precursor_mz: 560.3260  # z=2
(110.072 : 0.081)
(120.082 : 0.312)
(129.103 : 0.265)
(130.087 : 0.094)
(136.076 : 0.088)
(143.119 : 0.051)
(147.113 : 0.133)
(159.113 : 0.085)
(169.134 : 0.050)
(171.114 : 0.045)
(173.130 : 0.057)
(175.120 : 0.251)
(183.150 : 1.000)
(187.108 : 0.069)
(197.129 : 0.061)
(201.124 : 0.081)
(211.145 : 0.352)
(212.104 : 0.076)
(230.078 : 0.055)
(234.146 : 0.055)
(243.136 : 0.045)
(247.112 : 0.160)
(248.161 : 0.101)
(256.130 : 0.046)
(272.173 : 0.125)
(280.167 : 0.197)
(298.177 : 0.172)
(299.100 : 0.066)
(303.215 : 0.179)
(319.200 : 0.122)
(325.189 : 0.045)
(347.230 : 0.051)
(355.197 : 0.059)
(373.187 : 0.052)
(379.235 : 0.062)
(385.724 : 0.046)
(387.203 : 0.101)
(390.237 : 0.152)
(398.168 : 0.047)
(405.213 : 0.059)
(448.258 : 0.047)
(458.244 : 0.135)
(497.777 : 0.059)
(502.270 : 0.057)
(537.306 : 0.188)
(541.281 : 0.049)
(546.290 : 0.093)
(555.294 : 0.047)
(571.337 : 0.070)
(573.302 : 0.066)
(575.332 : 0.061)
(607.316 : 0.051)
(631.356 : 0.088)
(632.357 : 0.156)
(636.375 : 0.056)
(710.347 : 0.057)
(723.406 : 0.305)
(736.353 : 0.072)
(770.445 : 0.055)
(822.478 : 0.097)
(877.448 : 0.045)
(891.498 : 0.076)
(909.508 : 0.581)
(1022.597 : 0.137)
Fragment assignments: y1 +K 147.113; y2 +T 248.161; y3 +A 319.200; y4 +A 390.237; y5 +F 537.306; y6 +V 636.375; y7 +S 723.406; y8 +V 822.478; y9 +S 909.508; y10 +L 1022.597; b2 +PL 211.145; b3 +S 298.177; y1-H2O 129.103; y1-NH3 130.087; y9-H2O 891.498; b3-H2O 280.167; b4-H2O 379.235; a2 183.150; internal-SV-CO 159.113; internal-LS-CO 173.130; internal-SV 187.108; internal-LS 201.124; internal-SVFA 405.213; imm F 120.082
Best match: PLSVSVFAATK
Conf.: confident
Modified residues: none
Chemical formula: C52H86N12O15
Calculated monoisotopic mass: 1118.6336 Da
Bond coverage: 10 of 10
From protein: Beta-1,4-glucuronyltransferase 1 (B4GAT1, O43505)
Position in protein: 119-129
Organism: Homo sapiens
Neutral mass: 1118.637 Da
Residues whose order the peaks leave open: none

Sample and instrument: The sample was obtained from Homo sapiens. Peptide fragmentation: HCD.